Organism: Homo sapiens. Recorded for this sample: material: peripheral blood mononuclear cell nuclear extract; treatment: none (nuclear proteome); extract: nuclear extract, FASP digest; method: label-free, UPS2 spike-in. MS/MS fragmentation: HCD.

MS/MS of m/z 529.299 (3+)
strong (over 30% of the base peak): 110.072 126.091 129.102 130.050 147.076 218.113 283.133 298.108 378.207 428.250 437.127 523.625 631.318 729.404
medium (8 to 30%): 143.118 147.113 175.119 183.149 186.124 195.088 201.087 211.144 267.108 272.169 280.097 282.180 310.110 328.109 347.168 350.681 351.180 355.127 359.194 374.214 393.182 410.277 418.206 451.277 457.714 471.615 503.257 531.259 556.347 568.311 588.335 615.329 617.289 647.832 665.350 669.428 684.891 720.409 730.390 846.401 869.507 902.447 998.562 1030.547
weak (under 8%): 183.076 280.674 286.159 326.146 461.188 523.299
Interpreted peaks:
ion	m/z
y_1 +Q	147.076
y_2 +A	218.113
y_4 +PL	428.250
y_5 +K	556.347
y_6 +I	669.428
y_8 +AE	869.507
y_9 +E	998.562
y_10++ +H	568.311
y_12++ +GH	665.350
y_13++ +K	729.404
b_2++ +KK	129.102
b_4 +GH	451.277
b_5 +H	588.335
b_6++ +E	359.194
b_9 +AEI	1030.547
b_12++ +KPL	684.891
b_13++ +A	720.409
y_1-NH3	130.050
y_2-NH3	201.087
b_5-NH3++	286.159
b_6-NH3++	350.681
p-H2O+++	523.299
p-NH3+++	523.625
int. PL-CO	183.149
int. KG	186.124
int. GH	195.088
int. PL	211.144
int. HE	267.108
int. PLA	282.180
int. KPLA	410.277
int. GHHE	461.188
imm H	110.072
Match: KKGHHEAEIKPLAQ
Estimated probability: 0.99
Close rivals: none
Mods: none; Elemental formula: C70H116N22O20; Monoisotopic mass: 1584.8736 Da; Bond coverage: 10 of 13; Protein: Myoglobin (MB, P02144); Position in protein: 79-92; Observed mass: 1584.875 Da